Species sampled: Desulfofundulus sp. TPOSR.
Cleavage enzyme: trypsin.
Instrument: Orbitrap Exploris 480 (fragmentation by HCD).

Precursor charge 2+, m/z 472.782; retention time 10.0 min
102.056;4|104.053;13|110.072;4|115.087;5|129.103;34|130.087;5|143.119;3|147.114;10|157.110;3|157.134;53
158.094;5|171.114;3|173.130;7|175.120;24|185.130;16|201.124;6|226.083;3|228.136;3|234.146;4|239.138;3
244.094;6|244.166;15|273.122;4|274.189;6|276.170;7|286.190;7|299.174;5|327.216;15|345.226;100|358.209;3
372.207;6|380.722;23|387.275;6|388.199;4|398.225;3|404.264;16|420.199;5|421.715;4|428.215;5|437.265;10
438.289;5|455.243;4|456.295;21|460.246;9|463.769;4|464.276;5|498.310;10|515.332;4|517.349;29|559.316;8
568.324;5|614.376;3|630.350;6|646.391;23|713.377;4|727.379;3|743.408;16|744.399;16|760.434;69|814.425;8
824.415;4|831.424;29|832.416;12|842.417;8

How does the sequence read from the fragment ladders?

The precursor ion (m/z 472.782, charge 2+) has a neutral mass of 943.549 Da.

y fragments, read from the C-terminus, starting with one water and one proton (19.018):
y1 175.120: +156.102 = R
y2 276.170: +101.050 = T
y3 404.264: +128.094 = K
y4 517.349: +113.085 = L/I
y5 646.391: +129.042 = E
y6 760.434: +114.043 = N
MH+ minus the last y ion: 184.12 = a gap consistent with A + L/I

b series | from N-terminus | start H+ (1.007):
b2 185.130: +184.123 = a gap consistent with A + L/I
b3 299.174: +114.044 = N
b4 428.215: +129.041 = E

So far the sequence reads [184.123]NELKTR, with masses in place of the unread parts. L stands for leucine or isoleucine, which have the same mass.

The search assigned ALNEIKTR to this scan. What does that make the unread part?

184.123 Da is AL, whose residues add up to 184.121.
The peptide's calculated mass is 943.545 Da.

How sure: 99%
Fragment annotation: 760.43 is y6; 157.13 is a2; 517.35 is y4; 175.12 is y1; 380.72 is y6++; 646.39 is y5; 185.13 is b2; 743.41 is y6-NH3; 404.26 is y3; 437.27 is y7++; 276.17 is y2; 372.21 is y6-NH3++; 244.09 is NE internal; 428.22 is b4; 158.09 is y1-NH3; 299.17 is b3; 102.06 is Imm-E; 157.11 is y1-H2O; 226.08 is NE-H2O internal; 228.14 is LN internal
Probable co-eluting peptide: ISNAVSEPK [z=2] - 147.11 is y1; 201.12 is b2; 244.17 is y2; 460.25 is y4; 559.32 is y5; 630.35 is y6; 831.42 is y8